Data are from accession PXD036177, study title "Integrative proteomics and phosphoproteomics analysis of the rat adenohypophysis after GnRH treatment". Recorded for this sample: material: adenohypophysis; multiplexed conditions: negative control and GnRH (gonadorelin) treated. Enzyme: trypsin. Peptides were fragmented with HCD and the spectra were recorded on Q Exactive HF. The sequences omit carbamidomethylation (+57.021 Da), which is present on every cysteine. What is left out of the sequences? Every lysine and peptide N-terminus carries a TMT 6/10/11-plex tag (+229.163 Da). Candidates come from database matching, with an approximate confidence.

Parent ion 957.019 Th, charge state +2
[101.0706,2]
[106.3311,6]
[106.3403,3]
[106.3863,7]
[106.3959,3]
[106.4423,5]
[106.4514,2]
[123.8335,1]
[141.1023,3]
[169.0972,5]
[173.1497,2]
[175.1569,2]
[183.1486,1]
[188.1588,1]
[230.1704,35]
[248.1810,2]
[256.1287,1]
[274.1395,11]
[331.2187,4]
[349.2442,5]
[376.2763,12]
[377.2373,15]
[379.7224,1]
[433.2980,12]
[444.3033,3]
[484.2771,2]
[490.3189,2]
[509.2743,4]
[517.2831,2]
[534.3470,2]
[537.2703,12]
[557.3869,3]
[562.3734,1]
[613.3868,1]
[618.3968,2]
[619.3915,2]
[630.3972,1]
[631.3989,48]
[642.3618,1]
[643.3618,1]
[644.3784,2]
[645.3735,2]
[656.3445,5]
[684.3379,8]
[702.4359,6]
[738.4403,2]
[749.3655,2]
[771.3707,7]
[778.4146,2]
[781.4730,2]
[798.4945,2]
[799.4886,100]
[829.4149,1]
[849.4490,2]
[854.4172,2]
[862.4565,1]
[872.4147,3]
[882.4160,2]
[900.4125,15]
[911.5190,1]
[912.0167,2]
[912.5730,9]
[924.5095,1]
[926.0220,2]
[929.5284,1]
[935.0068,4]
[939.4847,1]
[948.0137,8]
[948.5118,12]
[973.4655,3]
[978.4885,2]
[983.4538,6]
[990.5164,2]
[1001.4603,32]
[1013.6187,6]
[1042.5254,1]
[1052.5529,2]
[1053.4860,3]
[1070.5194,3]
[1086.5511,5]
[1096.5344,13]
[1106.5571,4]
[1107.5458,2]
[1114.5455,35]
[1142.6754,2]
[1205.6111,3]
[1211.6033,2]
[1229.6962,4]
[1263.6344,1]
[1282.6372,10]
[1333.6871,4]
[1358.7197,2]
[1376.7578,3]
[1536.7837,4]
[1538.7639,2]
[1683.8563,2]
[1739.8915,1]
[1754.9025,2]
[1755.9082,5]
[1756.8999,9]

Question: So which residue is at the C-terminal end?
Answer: Lysine, i.e. K.

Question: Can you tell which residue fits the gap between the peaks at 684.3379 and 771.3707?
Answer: A residue mass of 87.0320, that of serine (S), matches the observed gap of 87.0328.

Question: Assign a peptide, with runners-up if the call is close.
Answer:
1. FCFSETIPAPTGK [99%]

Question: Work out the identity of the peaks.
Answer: 141.1023 [int PA-CO], 169.0972 [int PA], 230.1704 [tag ion], 256.1287 [int PTG], 349.2442 [a1], 376.2763 [y1], 377.2373 [b1], 433.2980 [y2], 509.2743 [a2], 534.3470 [y3], 537.2703 [b2], 613.3868 [y4-H2O], 631.3989 [y4], 656.3445 [a3], 684.3379 [b3], 702.4359 [y5], 771.3707 [b4], 781.4730 [y6-H2O], 799.4886 [y6], 872.4147 [a5], 900.4125 [b5], 912.5730 [y7], 948.0137 [p-H2O++], 948.5118 [p-NH3++], 973.4655 [a6], 983.4538 [b6-H2O], 1001.4603 [b6], 1013.6187 [y8], 1086.5511 [a7], 1096.5344 [b7-H2O], 1114.5455 [b7], 1211.6033 [b8], 1229.6962 [y10], 1282.6372 [b9], 1376.7578 [y11], 1536.7837 [y12]